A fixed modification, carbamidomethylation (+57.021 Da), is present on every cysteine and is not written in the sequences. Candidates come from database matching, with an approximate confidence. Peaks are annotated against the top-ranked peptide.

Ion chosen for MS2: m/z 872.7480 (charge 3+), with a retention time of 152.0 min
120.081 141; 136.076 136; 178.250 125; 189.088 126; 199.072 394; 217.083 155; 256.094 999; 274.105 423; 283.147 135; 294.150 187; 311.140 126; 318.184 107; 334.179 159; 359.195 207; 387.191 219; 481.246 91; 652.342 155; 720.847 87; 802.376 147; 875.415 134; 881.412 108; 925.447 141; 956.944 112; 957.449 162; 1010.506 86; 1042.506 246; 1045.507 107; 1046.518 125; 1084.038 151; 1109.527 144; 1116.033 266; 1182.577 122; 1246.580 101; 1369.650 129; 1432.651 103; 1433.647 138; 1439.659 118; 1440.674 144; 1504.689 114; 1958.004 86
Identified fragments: y2 +M[+15.9949]K (294.150), y6 (652.342), y8 +ND (881.412), y10 +DL (1109.527), y11 +H (1246.580), y13 +DA (1432.651), y16++ +FVA (875.415), y17++ +Y (956.944), b2 +DT (217.083), b3 +G (274.105), b4 +L (387.191), b17++ (925.447), y11-CH4SO (1182.577), b2-H2O (199.072), b3-H2O (256.094), a2 (189.088), a4 (359.195), int(YF-CO) (283.147), int(YF) (311.140), int(GLF) (318.184), int(GIY) (334.179), int(FGIY) (481.246), imm F (120.081), imm Y (136.076), y17++ isotope (957.449), y13 isotope (1433.647)
Plausible peptides: {"DTGLFGIYFVADAHDLNDTSGIM[+15.9949]K": "very high"}
Elemental formula: C116H174N28O39S | Explained intensity: 72% | Bond coverage: 12 of 23 | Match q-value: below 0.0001 | Source protein: Cytochrome b-c1 complex subunit 1, mitochondrial (ucr-1, P98080) | Residues: 338-361 | Measured neutral mass: 2615.222 Da | Residues the ladder does not order: D1-T2, F5-I7, F9-A11, D12-A13, D15-L16, T19-I22, M23-K24

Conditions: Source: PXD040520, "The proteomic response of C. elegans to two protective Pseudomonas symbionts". The sample material stems from Caenorhabditis elegans. Sample details: material: whole body; genotype: wild type; treatment: Pseudomonas lurida MYb11; time: 12 h post L4 (young adult); medium: peptone-free medium plates. The proteins were cleaved with trypsin. Spectra from Orbitrap Fusion Lumos, fragmentation method HCD.